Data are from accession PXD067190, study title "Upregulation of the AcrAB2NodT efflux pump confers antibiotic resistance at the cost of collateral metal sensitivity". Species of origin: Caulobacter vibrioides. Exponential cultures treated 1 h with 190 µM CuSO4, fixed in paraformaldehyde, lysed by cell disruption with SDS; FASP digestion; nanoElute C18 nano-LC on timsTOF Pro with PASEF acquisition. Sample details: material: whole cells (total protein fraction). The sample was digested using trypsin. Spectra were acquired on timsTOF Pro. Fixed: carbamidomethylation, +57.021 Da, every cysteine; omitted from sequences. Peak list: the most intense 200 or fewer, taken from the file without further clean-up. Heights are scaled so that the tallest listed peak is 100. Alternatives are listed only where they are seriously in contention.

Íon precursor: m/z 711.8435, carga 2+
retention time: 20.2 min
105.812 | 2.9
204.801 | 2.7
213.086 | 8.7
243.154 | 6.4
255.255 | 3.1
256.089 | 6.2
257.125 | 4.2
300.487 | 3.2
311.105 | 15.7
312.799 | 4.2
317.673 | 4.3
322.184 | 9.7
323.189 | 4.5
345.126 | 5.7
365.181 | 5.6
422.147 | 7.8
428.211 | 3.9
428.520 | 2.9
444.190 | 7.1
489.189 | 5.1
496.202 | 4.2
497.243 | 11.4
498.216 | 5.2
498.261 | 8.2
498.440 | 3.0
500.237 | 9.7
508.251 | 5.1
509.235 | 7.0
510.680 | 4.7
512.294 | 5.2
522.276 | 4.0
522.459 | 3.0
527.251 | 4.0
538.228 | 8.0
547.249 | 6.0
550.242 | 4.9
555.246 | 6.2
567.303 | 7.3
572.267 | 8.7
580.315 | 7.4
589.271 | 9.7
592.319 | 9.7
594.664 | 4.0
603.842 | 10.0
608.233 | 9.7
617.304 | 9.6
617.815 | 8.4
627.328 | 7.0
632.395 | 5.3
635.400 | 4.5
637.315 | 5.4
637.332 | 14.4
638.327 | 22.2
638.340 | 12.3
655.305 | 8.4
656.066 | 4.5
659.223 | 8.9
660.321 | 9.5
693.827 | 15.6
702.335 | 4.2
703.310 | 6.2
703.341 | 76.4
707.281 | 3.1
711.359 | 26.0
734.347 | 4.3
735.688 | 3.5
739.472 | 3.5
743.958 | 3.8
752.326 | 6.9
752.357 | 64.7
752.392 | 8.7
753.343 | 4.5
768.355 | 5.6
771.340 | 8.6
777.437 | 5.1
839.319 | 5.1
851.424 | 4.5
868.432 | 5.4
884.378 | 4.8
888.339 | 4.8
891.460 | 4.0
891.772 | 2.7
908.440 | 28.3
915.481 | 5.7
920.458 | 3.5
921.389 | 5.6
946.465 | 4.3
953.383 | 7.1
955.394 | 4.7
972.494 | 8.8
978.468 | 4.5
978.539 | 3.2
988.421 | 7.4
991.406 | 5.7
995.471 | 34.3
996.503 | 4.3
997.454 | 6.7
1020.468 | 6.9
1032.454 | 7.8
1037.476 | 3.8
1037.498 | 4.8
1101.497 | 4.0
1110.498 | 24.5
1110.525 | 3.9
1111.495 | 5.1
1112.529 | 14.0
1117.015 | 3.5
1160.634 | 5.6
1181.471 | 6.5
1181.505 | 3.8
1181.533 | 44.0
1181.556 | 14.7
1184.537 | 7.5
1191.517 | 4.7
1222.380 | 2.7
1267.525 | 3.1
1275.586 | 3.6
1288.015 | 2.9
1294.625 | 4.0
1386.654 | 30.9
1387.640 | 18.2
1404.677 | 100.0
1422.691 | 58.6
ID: QIADSGVDDSIFR, probability 99%
Calculated monoisotopic mass: 1421.6787 Da
Matched intensity: 33%
Backbone bonds with an ion: 10 of 12
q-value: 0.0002
Species: Caulobacter vibrioides
Neutral mass: 1421.672 Da
Residues the ladder does not order: D9-S10, F12-R13
Fragment annotation: 703.341 [prec-NH3^2], 752.357 [y6], 1181.533 [y11], 995.471 [y9], 908.440 [y8], 1110.498 [y10], 637.332 [y5], 638.340 [y5 iso1], 497.243 [b5-H2O], 322.184 [y2], 572.267 [b6], 988.421 [b10], 555.246 [b6-NH3], 547.249 [y10-NH3^2], 768.355 [b8-H2O], 498.216 [b5-NH3], 1111.495 [y10 iso1], 884.378 [b9-NH3], 323.189 [y2 iso1], 851.424 [y7], 978.468 [y9-NH3], 734.347 [y6-H2O], 1101.497 [b11], 1294.625 [y12], 428.211 [b4]